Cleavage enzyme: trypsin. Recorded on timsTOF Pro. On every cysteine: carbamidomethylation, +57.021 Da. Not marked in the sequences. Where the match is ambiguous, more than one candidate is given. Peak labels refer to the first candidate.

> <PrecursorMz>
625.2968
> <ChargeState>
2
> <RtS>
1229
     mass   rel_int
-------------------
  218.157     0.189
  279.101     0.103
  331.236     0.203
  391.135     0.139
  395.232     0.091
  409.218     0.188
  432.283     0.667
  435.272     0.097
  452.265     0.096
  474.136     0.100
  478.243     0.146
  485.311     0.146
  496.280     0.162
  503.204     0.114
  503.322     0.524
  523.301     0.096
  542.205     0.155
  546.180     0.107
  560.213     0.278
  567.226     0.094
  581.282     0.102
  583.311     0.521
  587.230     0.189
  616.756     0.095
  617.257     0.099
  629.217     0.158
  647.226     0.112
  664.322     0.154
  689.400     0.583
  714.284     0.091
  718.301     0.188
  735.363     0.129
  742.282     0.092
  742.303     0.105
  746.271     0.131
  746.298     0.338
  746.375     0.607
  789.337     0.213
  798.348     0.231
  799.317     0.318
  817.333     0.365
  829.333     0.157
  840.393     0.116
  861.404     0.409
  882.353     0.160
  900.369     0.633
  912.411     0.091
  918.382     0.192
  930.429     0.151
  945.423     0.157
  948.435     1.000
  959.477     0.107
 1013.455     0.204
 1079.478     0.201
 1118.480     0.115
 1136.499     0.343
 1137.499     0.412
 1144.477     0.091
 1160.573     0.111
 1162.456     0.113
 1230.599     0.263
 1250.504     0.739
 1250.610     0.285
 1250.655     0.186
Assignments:
395.232 y3
496.280 y4
583.311 y5
746.375 y6
861.404 y7
930.429 y8-H2O
948.435 y8
1079.478 y9
1118.480 y10-H2O
1136.499 y10
1137.499 y10 13C
Matches: {"IGMSDYSTFTK": "very strong, 99%"}
Mods: none; Theoretical neutral mass: 1248.5696 Da; Share of listed intensity explained: 27%; Bond coverage: 8 of 10; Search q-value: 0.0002; Precursor neutral mass: 1248.579 Da; Residues whose order the peaks leave open: F9-K11